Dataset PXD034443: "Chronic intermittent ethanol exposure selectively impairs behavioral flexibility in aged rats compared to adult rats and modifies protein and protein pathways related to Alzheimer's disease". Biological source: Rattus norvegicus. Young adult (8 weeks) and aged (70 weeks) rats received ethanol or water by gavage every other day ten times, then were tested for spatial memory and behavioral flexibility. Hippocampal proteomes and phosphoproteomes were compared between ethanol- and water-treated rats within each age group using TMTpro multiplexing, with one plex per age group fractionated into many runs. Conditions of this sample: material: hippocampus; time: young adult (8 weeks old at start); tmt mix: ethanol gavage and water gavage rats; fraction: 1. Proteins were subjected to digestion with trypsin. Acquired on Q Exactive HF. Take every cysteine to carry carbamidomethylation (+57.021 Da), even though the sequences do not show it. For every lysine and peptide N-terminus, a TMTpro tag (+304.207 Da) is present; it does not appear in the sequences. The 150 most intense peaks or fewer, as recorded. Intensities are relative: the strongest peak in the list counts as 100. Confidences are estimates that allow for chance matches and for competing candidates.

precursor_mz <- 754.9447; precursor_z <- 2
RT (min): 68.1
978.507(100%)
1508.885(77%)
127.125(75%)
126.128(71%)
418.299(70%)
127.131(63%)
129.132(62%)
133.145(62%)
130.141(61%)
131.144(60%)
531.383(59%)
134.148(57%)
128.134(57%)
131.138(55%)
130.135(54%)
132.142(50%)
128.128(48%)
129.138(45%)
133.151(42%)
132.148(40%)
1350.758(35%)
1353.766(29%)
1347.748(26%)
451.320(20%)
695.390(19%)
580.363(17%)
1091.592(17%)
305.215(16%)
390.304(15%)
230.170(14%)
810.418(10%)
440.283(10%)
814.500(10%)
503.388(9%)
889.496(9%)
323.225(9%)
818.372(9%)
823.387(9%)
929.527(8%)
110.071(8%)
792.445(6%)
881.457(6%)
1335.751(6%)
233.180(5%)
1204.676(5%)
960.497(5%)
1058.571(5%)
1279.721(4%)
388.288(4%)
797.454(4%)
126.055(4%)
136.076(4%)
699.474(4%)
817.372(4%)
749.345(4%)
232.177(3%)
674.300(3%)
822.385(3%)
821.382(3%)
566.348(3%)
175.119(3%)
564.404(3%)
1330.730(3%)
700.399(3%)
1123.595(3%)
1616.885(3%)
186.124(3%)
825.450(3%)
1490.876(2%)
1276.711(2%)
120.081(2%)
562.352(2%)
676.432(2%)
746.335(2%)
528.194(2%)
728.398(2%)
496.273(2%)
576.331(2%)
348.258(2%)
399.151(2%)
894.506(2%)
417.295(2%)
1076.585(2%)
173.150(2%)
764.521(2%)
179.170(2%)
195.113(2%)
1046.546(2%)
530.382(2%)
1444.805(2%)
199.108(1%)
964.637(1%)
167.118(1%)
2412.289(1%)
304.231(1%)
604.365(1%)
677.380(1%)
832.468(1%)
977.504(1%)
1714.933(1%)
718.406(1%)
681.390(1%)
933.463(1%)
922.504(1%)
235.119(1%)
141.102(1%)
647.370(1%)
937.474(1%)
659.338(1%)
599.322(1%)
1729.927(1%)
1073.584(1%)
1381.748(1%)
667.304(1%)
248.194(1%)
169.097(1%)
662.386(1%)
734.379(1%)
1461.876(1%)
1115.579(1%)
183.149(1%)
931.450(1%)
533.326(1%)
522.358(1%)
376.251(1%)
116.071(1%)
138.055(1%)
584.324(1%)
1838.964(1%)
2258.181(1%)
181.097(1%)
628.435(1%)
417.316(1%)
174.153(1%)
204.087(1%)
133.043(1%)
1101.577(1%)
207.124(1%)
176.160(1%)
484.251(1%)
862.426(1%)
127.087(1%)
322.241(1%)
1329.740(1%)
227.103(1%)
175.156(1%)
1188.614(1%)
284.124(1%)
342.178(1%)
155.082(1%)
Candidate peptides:
1) LIPADN(+0.98)EK (almost certain)
PTMs: deamidation on N6
Mass error: +0.4 ppm
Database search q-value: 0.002
Neutral mass: 1507.875 Da
Residues the ladder does not order: none
Fragment ions: reporter (126.13), reporter (127.13), reporter (127.13), reporter (128.13), reporter (128.13), reporter (129.13), reporter (129.14), reporter (130.14), reporter (130.14), reporter (131.14), reporter (131.14), reporter (132.14), reporter (132.15), reporter (133.15), reporter (133.15), reporter (134.15), int PA-CO (141.10), int PA (169.10), int PAD (284.12), tag ion (305.22), a1 (390.30), int PADN(+0.98) (399.15), b1 (418.30), y1 (451.32), a2 (503.39), int PADN(+0.98)E (528.19), b2 (531.38), y2-H2O (562.35), y2 (580.36), b3 (628.44), y3-H2O (677.38), y3 (695.39), b4 (699.47), y4 (810.42), b5 (814.50), y5 (881.46), b6 (929.53), y6-H2O (960.50), y6 (978.51), b7 (1058.57), y7-H2O (1073.58), y7 (1091.59), prec (1508.89)